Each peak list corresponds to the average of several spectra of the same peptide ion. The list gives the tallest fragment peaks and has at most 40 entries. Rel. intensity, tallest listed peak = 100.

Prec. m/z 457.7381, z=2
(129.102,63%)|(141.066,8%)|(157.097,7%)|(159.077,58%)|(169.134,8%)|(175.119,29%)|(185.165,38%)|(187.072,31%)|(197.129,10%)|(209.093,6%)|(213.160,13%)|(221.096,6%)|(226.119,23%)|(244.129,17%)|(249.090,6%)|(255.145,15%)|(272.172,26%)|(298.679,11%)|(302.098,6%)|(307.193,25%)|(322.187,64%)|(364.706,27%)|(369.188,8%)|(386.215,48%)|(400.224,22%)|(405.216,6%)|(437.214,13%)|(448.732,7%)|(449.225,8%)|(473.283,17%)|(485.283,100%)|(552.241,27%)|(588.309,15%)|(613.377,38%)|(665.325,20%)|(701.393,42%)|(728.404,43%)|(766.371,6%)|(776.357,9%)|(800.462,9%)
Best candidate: DADKVNPR - very high
Modified residues: none | Monoisotopic mass: 913.4617 Da | Backbone bonds with an ion: 7 of 7 | Protein: Pyruvate dehydrogenase E1 component (aceE, P0AFG8) | Protein positions: 878-885 | Order not fixed by the main ion series: none
Labelled peaks:
- y1 +R, 175.119
- y2 +P, 272.172
- y3 +N, 386.215
- y4 +V, 485.283
- y5 +K, 613.377
- y5^2, 307.193
- y6 +D, 728.404
- y6^2, 364.706
- y7^2 +A, 400.224
- b2 +DA, 187.072
- b3 +D, 302.098
- y2-NH3, 255.145
- y3-NH3, 369.188
- y5-NH3^2, 298.679
- a2, 159.077
- p-H2O^2, 448.732
- p-NH3^2, 449.225
- DK internal, 244.129

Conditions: The analysed material came from Escherichia coli. The fragmentation method was HCD.